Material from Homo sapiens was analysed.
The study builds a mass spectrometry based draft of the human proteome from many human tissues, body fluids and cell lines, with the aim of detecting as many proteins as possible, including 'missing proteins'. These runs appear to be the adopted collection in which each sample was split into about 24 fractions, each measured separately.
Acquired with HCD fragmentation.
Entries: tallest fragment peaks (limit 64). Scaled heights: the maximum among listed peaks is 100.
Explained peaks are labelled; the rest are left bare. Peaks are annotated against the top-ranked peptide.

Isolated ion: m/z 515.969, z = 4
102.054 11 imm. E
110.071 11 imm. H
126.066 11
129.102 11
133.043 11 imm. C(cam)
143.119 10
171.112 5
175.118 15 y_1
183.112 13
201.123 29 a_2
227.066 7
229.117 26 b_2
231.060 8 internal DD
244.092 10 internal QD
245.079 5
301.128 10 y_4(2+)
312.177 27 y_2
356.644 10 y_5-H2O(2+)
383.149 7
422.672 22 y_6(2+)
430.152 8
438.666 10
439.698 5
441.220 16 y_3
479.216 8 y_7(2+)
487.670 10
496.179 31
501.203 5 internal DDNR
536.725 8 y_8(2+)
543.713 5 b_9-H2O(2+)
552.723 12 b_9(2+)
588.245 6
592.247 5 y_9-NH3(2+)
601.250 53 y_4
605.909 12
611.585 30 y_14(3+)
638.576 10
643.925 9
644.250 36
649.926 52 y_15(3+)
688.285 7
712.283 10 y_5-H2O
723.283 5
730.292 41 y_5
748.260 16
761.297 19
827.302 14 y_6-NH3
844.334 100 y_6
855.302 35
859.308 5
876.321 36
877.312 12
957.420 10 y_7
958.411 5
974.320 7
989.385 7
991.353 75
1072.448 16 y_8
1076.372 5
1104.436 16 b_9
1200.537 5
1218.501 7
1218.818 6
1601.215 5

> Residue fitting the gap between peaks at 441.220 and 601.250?
Subtraction gives 160.030, which matches the residue mass of cysteine (C) with carbamidomethylation (160.031).

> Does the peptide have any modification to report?
Yes, specifically carbamidomethylation on C7 and carbamidomethylation on C13.

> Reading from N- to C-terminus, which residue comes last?
R, that is, arginine.

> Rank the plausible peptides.
LDDNRSC(+57.02)QDINEC(+57.02)EHR
Conf.: almost certain, 99%